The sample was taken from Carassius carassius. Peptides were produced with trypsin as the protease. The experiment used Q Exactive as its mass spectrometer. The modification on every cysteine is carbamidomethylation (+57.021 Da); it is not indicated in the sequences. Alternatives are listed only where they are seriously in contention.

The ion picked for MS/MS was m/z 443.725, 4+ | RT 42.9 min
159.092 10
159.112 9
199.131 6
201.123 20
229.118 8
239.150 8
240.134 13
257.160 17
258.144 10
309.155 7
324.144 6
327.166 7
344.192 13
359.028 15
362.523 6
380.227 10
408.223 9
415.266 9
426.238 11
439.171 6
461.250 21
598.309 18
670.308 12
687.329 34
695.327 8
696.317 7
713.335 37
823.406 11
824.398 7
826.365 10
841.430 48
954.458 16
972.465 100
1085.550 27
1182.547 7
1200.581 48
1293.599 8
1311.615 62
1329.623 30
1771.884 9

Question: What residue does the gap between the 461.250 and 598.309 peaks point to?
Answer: The peaks are 137.059 apart, matching histidine (H) with residue mass 137.059.

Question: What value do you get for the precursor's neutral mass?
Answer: 1770.871 Da, from (m/z − 1.00728) × 4.

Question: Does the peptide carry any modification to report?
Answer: No, there is none to report.

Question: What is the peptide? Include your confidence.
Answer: KQSVEDIMKDHWQK (almost certain, 99%)

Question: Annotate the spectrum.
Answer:
mz,ion
159.092,imm(W)
201.123,VE-CO internal
229.118,VE internal
239.150,b2-H2O
240.134,b2-NH3
257.160,b2
258.144,y2-NH3
324.144,HW internal
327.166,b3-NH3
344.192,b3
362.523,y8^3
426.238,b4-NH3
439.171,DHW internal
461.250,y3
598.309,y4
670.308,b6-NH3
687.329,b6
695.327,y5-H2O
713.335,y5
824.398,y6-NH3
841.430,y6
954.458,y7-H2O
972.465,y7
1085.550,y8
1200.581,y9
1329.623,y10
1771.884,prec

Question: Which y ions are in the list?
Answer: y3, y4, y5, y6, y7, y8, y9 and y10.

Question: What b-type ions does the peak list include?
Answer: b2, b3 and b6.

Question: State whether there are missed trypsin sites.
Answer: Total missed: 2 (after K1 and K9).